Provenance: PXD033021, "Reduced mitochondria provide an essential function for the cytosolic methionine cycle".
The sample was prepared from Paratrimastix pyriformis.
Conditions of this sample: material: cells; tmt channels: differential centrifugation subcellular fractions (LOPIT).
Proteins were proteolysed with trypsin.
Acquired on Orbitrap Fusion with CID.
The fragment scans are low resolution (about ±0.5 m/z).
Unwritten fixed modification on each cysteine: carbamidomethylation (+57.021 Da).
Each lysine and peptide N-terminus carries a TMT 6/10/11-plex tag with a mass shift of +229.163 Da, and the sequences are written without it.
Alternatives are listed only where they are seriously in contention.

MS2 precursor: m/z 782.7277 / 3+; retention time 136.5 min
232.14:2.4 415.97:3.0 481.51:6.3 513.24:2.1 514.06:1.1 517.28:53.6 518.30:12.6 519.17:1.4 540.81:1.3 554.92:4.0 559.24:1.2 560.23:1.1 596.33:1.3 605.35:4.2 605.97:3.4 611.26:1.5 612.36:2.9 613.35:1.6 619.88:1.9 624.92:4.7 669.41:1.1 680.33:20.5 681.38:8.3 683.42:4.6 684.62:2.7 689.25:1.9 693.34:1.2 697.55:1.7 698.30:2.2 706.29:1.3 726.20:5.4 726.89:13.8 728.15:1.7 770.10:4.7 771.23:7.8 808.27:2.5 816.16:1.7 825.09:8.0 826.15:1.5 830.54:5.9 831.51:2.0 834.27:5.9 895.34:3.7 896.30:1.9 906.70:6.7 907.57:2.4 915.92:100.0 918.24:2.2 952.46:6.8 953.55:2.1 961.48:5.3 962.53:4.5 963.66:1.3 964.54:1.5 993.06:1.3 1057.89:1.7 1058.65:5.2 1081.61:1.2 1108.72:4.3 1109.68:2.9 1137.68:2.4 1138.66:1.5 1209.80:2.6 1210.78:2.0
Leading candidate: SPVVAFMFTGQGSQYPGMGR
Probability correct: 0.99
Calculated mass: 2345.1499 Da
Explained intensity: 70%
Backbone bonds with an ion: 13 of 19
From protein: Narbonolide/10-deoxymethynolide synthase PikA1 (PAPYR_8948, A0ABQ8U9J5)
Residues: 3355-3374
Organism: Paratrimastix pyriformis
Stretches of unproven order: S1-V3, G10-Q11, P16-M18, G19-R20
Matched peaks: y2 232.14, y5 517.28, y6 680.33, y7 808.27, y8 895.34, y9 952.46, b3 513.24, b4 612.36, b5 683.42, b6 830.54, b7 961.48, b8 1108.72, b9 1209.80, b13²⁺ 770.10, b15²⁺ 915.92, b10-H2O²⁺ 624.92, b14-H2O²⁺ 825.09, y5 iso1 518.30, y6 iso1 681.38, b6 iso1 831.51, y8 iso1 896.30, y9 iso1 953.55, b8 iso1 1109.68, b9 iso1 1210.78